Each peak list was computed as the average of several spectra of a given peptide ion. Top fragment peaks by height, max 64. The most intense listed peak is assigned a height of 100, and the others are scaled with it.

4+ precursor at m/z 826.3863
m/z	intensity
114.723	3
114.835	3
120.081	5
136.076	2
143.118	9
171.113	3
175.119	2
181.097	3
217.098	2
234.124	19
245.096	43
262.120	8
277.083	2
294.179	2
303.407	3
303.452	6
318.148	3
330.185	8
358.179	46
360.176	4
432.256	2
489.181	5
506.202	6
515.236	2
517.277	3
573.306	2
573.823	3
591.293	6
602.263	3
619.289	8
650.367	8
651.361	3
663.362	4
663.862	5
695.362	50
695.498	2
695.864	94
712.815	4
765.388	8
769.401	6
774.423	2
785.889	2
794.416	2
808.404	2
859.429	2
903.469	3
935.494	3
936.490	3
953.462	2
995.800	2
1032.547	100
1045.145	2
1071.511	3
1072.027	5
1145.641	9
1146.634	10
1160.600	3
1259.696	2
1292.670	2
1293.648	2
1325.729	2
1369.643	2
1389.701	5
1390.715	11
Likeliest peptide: GIM[Oxidation]EGEYDHLPEQAFYM[Oxidation]VGSIEEAVEKAK (90%)
PTMs: oxidation on M3 and oxidation on M17
Theoretical neutral mass: 3301.5159 Da
Explained intensity: 17%
From protein: ATP synthase subunit beta (atpD, P0ABB4)
Residues: 430-458
Order taken from the database: G1-I2, E4-L10, P11-M17, G19-I21, E23-K29
Identified fragments: 774.423 is y7, 903.469 is y8, 1160.600 is y11, 1259.696 is y12, 1071.511 is y19(2+), 995.800 is y26(3+), 171.113 is b2, 318.148 is b3, 1389.701 is y13-NH3, 695.362 is y13-NH3(2+), 143.118 is a2, 120.081 is F immonium, 136.076 is Y immonium, 1072.027 is y19(2+) M+1

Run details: Sampled organism(s): Escherichia coli. Fragmented by HCD.